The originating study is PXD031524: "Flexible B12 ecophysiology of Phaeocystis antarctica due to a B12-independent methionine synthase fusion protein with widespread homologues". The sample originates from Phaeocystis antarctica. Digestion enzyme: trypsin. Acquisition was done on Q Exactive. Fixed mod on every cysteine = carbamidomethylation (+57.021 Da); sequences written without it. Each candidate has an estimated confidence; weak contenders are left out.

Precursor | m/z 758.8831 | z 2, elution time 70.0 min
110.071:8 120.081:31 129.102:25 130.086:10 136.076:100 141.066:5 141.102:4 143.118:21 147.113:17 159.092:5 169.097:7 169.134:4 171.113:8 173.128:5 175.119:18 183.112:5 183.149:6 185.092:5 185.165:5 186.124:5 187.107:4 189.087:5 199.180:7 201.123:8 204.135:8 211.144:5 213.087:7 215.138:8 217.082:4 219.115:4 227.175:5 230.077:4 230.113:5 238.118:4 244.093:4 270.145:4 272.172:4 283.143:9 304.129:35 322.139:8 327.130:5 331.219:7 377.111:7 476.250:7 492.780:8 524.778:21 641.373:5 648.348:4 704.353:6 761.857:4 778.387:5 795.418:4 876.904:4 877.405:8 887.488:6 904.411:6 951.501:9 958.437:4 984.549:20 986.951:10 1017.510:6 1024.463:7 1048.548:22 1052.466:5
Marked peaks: 136.08 [imm(Y)]; 304.13 [b(3)-18]; 120.08 [imm(F)]; 129.10 [y(1)-18]; 1048.55 [y(10)]; 524.78 [y(10)^2]; 984.55 [y(10)-64]; 147.11 [y(1)]; 130.09 [y(1)-17]; 951.50 [y(9)]; 322.14 [b(3)]; 204.14 [y(2)]; 492.78 [y(10)-64^2]; 476.25 [y(9)^2]; 183.15 [internal PI-28]; 141.07 [b(2)-18]; 186.12 [y(2)-18]; 211.14 [internal PI]; 187.11 [y(2)-17]
Best candidate: GTYFPPIAM[+15.9949]VGYGK, 0.90
Mods: oxidation on M9 | Theoretical neutral mass: 1515.7432 Da | Precursor error: +5.6 ppm | Cleavages seen: 5 of 13 | Protein's organism: Phaeocystis antarctica | Residues the ladder does not order: G1-Y3, P6-Y12